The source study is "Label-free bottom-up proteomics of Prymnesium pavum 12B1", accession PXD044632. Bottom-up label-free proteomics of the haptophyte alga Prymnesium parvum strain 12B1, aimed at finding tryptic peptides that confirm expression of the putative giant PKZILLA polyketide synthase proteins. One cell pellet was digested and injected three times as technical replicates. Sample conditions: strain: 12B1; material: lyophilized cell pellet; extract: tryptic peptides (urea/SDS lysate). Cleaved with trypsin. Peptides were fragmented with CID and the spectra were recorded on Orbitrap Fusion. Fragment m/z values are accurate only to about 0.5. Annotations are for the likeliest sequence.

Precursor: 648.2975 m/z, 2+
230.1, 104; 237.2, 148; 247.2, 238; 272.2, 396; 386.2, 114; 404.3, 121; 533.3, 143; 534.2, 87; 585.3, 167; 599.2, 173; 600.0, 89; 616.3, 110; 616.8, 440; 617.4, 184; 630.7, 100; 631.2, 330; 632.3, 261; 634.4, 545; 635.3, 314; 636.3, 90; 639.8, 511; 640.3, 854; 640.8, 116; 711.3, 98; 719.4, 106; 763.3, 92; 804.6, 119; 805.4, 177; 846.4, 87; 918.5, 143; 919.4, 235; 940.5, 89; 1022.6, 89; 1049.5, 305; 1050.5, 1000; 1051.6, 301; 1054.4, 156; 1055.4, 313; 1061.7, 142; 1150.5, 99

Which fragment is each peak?
y3 404.3
y4 533.3
y5 634.4
y7 804.6
y8 918.5
y9 1049.5
b2 247.2
b7 763.3
y3-H2O 386.2
y5-H2O 616.3
y5-NH3 617.4
b2-NH3 230.1
p-H2O++ 639.8

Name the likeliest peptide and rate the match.
1. VM[+15.9949]MNGITEEQK (99%)

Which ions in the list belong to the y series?
y3, y4, y5, y7, y8 and y9.

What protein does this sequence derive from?
Small ribosomal subunit protein uS2 (AB1Y20_013968, A0AB34IFM7), residues 2 to 12.

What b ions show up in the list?
b2 and b7.